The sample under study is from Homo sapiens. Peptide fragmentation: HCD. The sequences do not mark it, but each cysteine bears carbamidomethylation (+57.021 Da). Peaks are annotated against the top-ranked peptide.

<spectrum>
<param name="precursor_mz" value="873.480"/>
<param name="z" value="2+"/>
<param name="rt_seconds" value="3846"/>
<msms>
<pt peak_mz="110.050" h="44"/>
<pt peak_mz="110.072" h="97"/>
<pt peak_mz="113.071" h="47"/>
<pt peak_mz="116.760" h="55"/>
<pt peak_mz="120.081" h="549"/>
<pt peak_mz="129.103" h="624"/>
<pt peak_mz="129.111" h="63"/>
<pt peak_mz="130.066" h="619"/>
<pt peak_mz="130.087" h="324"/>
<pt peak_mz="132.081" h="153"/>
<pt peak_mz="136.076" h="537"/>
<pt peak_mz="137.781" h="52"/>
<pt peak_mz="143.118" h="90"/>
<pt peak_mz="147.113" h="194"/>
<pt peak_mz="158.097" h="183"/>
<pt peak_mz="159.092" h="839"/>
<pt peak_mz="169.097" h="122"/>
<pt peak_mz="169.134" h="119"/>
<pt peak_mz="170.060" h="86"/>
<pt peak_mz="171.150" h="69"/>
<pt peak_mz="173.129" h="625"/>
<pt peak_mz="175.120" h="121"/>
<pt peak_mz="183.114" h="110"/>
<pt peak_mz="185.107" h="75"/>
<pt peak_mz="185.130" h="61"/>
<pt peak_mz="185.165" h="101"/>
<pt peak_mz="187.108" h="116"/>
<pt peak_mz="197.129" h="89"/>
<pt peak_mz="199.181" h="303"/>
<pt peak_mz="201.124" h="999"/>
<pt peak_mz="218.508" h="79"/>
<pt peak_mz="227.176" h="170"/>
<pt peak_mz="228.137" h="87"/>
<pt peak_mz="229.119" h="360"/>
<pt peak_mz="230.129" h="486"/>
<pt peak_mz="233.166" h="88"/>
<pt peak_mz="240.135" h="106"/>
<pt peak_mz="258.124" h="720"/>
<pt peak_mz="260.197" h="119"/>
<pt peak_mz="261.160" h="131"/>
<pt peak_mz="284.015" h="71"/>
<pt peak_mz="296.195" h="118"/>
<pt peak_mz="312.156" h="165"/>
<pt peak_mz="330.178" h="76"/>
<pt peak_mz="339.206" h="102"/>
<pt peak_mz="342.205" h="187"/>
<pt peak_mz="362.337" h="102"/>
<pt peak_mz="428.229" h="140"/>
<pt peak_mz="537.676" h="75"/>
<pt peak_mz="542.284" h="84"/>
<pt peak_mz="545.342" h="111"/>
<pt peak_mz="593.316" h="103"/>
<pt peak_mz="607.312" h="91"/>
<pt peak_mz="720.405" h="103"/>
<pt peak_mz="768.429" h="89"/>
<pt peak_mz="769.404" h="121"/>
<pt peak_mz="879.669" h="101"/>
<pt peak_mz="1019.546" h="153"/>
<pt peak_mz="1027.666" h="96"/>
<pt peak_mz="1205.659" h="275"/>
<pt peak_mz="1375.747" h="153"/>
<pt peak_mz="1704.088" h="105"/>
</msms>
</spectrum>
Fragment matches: 129.103: y1-H2O+, 130.087: y1-NH3+, 147.113: y1+, 159.092: Imm-W, 230.129: a2+, 258.124: b2+, 260.197: y2+, 342.205: int(DLI), 428.229: b4+, 607.312: y5+, 720.405: y6+, 1019.546: y9+, 1205.659: y11+, 1375.747: y13+
Match: WAIGLSVADLIESMLK
Certainty: 0.99
Modifications: none
Formula: C80H132N18O23S
Theoretical neutral mass: 1744.9433 Da
Matched intensity: 35%
Source protein: L-lactate dehydrogenase B chain (LDHB, P07195)
Protein's organism: Homo sapiens